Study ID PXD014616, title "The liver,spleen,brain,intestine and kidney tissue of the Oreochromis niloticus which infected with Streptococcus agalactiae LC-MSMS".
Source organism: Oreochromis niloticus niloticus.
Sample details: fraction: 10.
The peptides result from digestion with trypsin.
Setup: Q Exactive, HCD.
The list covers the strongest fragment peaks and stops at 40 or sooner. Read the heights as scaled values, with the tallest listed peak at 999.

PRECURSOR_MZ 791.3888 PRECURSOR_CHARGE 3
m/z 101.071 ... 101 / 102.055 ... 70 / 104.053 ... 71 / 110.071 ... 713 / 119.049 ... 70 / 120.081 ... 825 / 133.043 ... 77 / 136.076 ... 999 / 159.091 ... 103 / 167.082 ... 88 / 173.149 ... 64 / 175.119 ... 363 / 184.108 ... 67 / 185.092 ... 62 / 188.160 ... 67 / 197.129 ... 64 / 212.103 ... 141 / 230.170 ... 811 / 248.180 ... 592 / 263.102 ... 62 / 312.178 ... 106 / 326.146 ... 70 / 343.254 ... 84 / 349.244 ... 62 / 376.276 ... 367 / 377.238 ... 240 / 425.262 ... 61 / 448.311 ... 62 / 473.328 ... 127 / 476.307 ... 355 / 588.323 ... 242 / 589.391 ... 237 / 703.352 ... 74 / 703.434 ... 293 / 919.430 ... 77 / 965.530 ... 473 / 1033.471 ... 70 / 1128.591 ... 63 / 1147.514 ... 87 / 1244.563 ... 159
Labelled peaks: 175.119 is y1 +R, 312.178 is y2 +H, 425.262 is y3 +I, 588.323 is y4 +Y, 703.352 is y5 +D, 919.430 is y7 +SE, 1033.471 is y8 +N, 1147.514 is y9 +N, 1244.563 is y10 +P, 377.238 is b1 +[+229.1629]-F, 476.307 is b2 +V, 589.391 is b3 +I, 703.434 is b4 +N, 965.530 is b6 +FD, 1128.591 is b7 +Y, 349.244 is a1, 448.311 is a2, 184.108 is internal-PN-CO, 212.103 is internal-PN, 263.102 is internal-FD, 326.146 is internal-PNN, 102.055 is Imm-E, 110.071 is Imm-H, 120.081 is Imm-F, 136.076 is Imm-Y, 230.170 is cleaved tag
ID: [+229.1629]-FVINFDYPNNSEDYIHR 99%
Mods: a TMT 6/10/11-plex tag on the N-terminus; Chemical formula: C106[13C]4H155N26[15N]O32; Theoretical neutral mass: 2371.1436 Da; Precursor mass error: +0.4 ppm; Share of listed intensity explained: 78%; Backbone bonds with an ion: 14 of 16; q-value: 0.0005; From protein: RNA helicase (DDX5, A0A669EUT8); Protein positions: 441-457; Precursor neutral mass: 2371.145 Da; Order taken from the database: F5-D6, S11-E12